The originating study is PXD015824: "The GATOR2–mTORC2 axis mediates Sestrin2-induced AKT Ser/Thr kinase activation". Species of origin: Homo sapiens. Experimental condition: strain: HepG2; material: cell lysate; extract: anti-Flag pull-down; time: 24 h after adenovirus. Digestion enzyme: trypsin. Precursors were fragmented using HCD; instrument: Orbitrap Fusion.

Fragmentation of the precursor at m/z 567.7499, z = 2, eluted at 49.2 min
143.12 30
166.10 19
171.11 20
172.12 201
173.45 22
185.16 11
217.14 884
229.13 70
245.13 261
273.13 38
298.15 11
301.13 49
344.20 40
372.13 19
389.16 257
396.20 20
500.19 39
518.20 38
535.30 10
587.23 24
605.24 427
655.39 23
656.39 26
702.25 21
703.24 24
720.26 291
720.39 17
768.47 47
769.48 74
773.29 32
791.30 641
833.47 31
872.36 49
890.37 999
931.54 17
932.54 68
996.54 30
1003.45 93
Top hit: unknown
Observed mass: 1133.485 Da